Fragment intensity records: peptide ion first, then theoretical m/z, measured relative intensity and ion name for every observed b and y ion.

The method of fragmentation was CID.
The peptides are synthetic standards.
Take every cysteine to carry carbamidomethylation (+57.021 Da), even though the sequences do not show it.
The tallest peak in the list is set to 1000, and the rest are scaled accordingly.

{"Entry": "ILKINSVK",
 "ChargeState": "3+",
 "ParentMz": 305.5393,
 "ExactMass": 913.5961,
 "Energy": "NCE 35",
 "data": [[227.1754, 70, "b2"], [291.7023, 10, "b5^2"], [344.7213, 360, "y6^2"], [401.2633, 1000, "y7^2"], [560.3402, 20, "y5"]]}

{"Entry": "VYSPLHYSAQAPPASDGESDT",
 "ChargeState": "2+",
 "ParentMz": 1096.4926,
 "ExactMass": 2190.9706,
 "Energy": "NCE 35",
 "data": [[623.2155, 10, "y6"], [697.3668, 10, "b6"], [710.2475, 60, "y7"], [860.4301, 30, "b7"], [878.3374, 60, "y9"], [921.9106, 90, "y18^2"], [935.9340, 60, "b18^2"], [947.4622, 50, "b8"], [965.4267, 10, "y19^2"], [975.3901, 1000, "y10"], [979.4500, 40, "b19^2"], [1018.4993, 40, "b9"], [1036.9634, 40, "b20^2"], [1046.4272, 150, "y11"], [1046.9584, 90, "y20^2"], [1146.5579, 180, "b10"], [1174.4858, 20, "y12"], [1217.5950, 790, "b11"], [1245.5229, 20, "y13"], [1314.6477, 30, "b12"], [1332.5551, 10, "y14"], [1482.7375, 70, "b14"], [1569.7697, 20, "b15"], [1632.6772, 10, "y16"], [1684.7965, 10, "b16"]]}

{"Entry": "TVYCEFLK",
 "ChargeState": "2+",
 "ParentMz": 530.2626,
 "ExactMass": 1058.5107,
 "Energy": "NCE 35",
 "data": [[201.1234, 180, "b2"], [364.1867, 20, "b3"], [430.2046, 200, "y6^2"], [479.7388, 20, "y7^2"], [696.3385, 70, "y5"], [859.4019, 1000, "y6"], [913.4124, 30, "b7"]]}

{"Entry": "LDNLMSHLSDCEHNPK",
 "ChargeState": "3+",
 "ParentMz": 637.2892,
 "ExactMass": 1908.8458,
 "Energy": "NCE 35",
 "data": [[229.1183, 70, "b2"], [244.1656, 50, "y2"], [248.1373, 20, "y4^2"], [343.1612, 120, "b3"], [358.2085, 60, "y3"], [392.6740, 140, "y6^2"], [406.1920, 20, "b7^2"], [450.1874, 30, "y7^2"], [456.2453, 100, "b4"], [462.7340, 20, "b8^2"], [493.7035, 40, "y8^2"], [495.2674, 60, "y4"], [506.2500, 30, "b9^2"], [550.2455, 60, "y9^2"], [563.7635, 40, "b10^2"], [587.2858, 60, "b5"], [624.3100, 30, "y5"], [662.2910, 410, "y11^2"], [674.3178, 30, "b6"], [708.3001, 20, "b12^2"], [727.8112, 1000, "y12^2"], [776.8296, 50, "b13^2"], [784.3406, 360, "y6"], [811.3767, 40, "b7"], [833.8511, 150, "b14^2"], [841.3747, 800, "y14^2"], [882.3774, 40, "b15^2"], [899.3676, 520, "y7"], [924.4608, 20, "b8"], [986.3996, 60, "y8"], [1011.4928, 20, "b9"], [1099.4836, 30, "y9"], [1126.5198, 50, "b10"]]}

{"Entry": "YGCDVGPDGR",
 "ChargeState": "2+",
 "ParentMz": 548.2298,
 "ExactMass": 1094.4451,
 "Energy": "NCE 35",
 "data": [[221.0921, 20, "b2"], [232.1404, 110, "y2"], [347.1674, 20, "y3"], [381.1227, 100, "b3"], [438.1874, 210, "y8^2"], [444.2201, 180, "y4"], [466.6982, 20, "y9^2"], [496.1497, 180, "b4"], [501.2416, 1000, "y5"], [595.2181, 280, "b5"], [600.3100, 220, "y6"], [652.2396, 70, "b6"], [715.3369, 190, "y7"], [864.3193, 80, "b8"], [875.3676, 60, "y8"], [932.3890, 50, "y9"]]}

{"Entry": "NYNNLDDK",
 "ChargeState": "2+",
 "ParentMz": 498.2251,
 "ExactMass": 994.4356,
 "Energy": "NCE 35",
 "data": [[147.1128, 30, "y1"], [262.1397, 140, "y2"], [278.1135, 280, "b2"], [359.6719, 80, "y6^2"], [377.1667, 130, "y3"], [392.1565, 30, "b3"], [441.2036, 110, "y7^2"], [490.2508, 770, "y4"], [506.1994, 20, "b4"], [604.2937, 130, "y5"], [619.2834, 60, "b5"], [718.3366, 1000, "y6"], [734.3104, 90, "b6"], [849.3373, 30, "b7"], [881.4000, 30, "y7"]]}

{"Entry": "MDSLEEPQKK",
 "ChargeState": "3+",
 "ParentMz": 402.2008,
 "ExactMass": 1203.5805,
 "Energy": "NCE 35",
 "data": [[202.1368, 10, "y3^2"], [247.0747, 120, "b2"], [250.6632, 50, "y4^2"], [315.1845, 70, "y5^2"], [334.1067, 10, "b3"], [379.7058, 70, "y6^2"], [436.2478, 30, "y7^2"], [479.7638, 820, "y8^2"], [500.3191, 50, "y4"], [529.7448, 50, "b9^2"], [537.2773, 1000, "y9^2"], [576.2334, 40, "b5"], [629.3617, 20, "y5"], [758.4043, 10, "y6"]]}

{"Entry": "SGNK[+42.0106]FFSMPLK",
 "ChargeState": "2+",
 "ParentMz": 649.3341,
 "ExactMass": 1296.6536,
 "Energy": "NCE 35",
 "data": [[259.1037, 40, "b3"], [260.1969, 40, "y2"], [357.2496, 890, "y3"], [405.6927, 10, "b7^2"], [429.2092, 400, "b4"], [488.2901, 380, "y4"], [520.2859, 70, "y8^2"], [575.3221, 620, "y5"], [576.2776, 360, "b5"], [577.3074, 370, "y9^2"], [605.8181, 50, "y10^2"], [722.3906, 800, "y6"], [723.3461, 390, "b6"], [810.3781, 120, "b7"], [869.4590, 1000, "y7"], [941.4186, 370, "b8"], [1038.4713, 20, "b9"], [1039.5645, 190, "y8"], [1151.5554, 150, "b10"], [1153.6074, 10, "y9"]]}

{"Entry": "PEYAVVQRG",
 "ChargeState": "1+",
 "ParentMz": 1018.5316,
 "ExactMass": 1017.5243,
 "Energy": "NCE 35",
 "data": [[360.1990, 20, "y3"], [390.1660, 90, "b3"], [459.2674, 20, "y4"], [461.2031, 130, "b4"], [558.3358, 20, "y5"], [560.2715, 220, "b5"], [629.3729, 30, "y6"], [659.3399, 130, "b6"], [787.3985, 40, "b7"], [792.4363, 1000, "y7"], [921.4789, 20, "y8"], [943.4996, 250, "b8"]]}

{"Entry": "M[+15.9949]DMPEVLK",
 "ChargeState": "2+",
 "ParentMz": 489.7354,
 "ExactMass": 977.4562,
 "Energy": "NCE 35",
 "data": [[147.1128, 50, "y1"], [244.6576, 30, "y4^2"], [260.1969, 180, "y2"], [263.0696, 350, "b2"], [293.1840, 20, "y5^2"], [358.7042, 20, "y6^2"], [359.2653, 60, "y3"], [394.1101, 410, "b3"], [416.2177, 10, "y7^2"], [585.3607, 1000, "y5"], [620.2054, 30, "b5"], [716.4011, 420, "y6"], [719.2739, 70, "b6"], [831.4280, 160, "y7"], [832.3579, 150, "b7"]]}

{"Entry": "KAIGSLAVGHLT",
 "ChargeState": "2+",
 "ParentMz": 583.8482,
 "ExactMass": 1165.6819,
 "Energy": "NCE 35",
 "data": [[200.1394, 10, "b2"], [233.1496, 20, "y2"], [313.2234, 30, "b3"], [370.2449, 40, "b4"], [427.2299, 90, "y4"], [457.2769, 20, "b5"], [467.7771, 860, "b10^2"], [524.3191, 1000, "b11^2"], [526.2984, 70, "y5"], [570.3610, 50, "b6"], [597.3355, 50, "y6"], [641.3981, 70, "b7"], [710.4196, 50, "y7"], [740.4665, 160, "b8"], [797.4880, 150, "b9"], [854.4730, 110, "y9"], [934.5469, 140, "b10"], [967.5571, 100, "y10"], [1038.5942, 110, "y11"]]}

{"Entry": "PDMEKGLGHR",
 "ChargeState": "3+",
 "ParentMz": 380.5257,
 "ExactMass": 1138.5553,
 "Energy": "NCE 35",
 "data": [[156.5926, 20, "y2^2"], [175.1190, 180, "y1"], [185.1033, 160, "y3^2"], [213.0870, 160, "b2"], [241.6453, 30, "y4^2"], [270.1561, 200, "y5^2"], [301.1361, 30, "b5^2"], [312.1779, 70, "y2"], [329.6469, 50, "b6^2"], [334.2036, 160, "y6^2"], [344.1275, 110, "b3"], [369.1993, 1000, "y3"], [398.7249, 70, "y7^2"], [414.6996, 120, "b8^2"], [464.2451, 630, "y8^2"], [473.1701, 130, "b4"], [482.2834, 100, "y4"], [483.2291, 210, "b9^2"], [521.7585, 940, "y9^2"], [539.3049, 240, "y5"], [601.2650, 70, "b5"], [658.2865, 10, "b6"], [667.3998, 30, "y6"]]}